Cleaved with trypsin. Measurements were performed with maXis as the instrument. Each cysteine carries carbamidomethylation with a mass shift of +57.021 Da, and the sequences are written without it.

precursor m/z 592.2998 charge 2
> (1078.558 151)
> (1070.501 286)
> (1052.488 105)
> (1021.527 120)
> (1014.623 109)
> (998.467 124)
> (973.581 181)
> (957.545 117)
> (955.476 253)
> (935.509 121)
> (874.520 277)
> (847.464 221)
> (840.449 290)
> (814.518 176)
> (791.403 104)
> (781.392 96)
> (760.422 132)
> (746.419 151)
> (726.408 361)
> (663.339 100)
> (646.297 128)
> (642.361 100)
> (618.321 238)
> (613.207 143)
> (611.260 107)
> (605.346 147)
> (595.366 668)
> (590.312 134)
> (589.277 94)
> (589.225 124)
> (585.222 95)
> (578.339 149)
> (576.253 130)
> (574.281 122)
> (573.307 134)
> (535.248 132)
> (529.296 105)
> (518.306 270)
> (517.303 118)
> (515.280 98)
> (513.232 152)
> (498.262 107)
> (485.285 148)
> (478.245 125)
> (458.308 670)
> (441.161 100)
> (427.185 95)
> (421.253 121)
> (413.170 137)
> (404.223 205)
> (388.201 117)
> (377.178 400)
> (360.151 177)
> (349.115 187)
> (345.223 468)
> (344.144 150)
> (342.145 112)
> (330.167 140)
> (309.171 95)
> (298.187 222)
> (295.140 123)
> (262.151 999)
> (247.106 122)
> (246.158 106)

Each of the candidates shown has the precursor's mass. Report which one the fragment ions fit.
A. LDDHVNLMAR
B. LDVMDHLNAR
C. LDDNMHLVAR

Candidate C. Ion matches (b and y): 6 for A, 4 for B and 12 for C.

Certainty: firm
Ion assignments: 246.158 (y2); 298.187 (y5^2+); 344.144 (b3); 345.223 (y3); 421.253 (int HLVA); 441.161 (b4-NH3); 458.308 (y4); 478.245 (y8^2+); 578.339 (y5-NH3); 589.225 (b5); 595.366 (y5); 726.408 (y6); 840.449 (y7); 955.476 (y8); 1052.488 (y9-H2O); 1070.501 (y9)